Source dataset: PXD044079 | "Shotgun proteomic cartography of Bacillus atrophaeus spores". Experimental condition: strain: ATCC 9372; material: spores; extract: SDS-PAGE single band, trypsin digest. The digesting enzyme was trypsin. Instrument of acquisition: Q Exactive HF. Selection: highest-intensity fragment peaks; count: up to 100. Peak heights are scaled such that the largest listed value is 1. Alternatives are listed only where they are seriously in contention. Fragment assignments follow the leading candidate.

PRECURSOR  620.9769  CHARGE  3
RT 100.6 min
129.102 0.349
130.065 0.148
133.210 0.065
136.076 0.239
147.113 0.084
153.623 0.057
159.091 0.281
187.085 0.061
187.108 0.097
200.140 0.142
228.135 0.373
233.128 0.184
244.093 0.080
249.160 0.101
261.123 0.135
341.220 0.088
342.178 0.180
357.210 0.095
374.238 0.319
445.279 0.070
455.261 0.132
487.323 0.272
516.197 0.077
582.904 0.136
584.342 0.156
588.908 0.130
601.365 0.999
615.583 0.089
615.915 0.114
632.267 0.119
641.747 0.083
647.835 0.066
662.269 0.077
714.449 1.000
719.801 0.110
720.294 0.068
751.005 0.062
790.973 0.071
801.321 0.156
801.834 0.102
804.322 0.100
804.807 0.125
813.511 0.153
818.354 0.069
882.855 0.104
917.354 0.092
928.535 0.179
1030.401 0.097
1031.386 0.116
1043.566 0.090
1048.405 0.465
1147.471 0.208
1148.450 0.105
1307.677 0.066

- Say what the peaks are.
  y1 +K	147.113
y3 +NL	374.238
y4 +I	487.323
y5 +N	601.365
y6 +I	714.449
y7 +V	813.511
y8 +D	928.535
y9 +D	1043.566
b5	632.267
b6 +W	818.354
b8 +DD	1048.405
b9 +V	1147.471
y1-H2O	129.102
y3-NH3	357.210
y5-NH3	584.342
b6-NH3	801.321
b8-H2O	1030.401
b8-NH3	1031.386
b8-NH3²⁺	516.197
int(IN-CO)	200.140
int(IN)	228.135
int(EN)	244.093
int(INI)	341.220
int(NIN)	342.178
int(ININ)	455.261
immonium W	159.091

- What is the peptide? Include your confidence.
  - MKENEWDDVININLK, 99%

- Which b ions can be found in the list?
  b5, b6, b8 and b9.

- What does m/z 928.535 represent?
  The ion at m/z 928.535 is y8, corresponding to the last 8 residues (DVININLK), charge 1+.

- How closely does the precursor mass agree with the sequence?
  m/z (calc) = 620.9769; error = +0.1 ppm.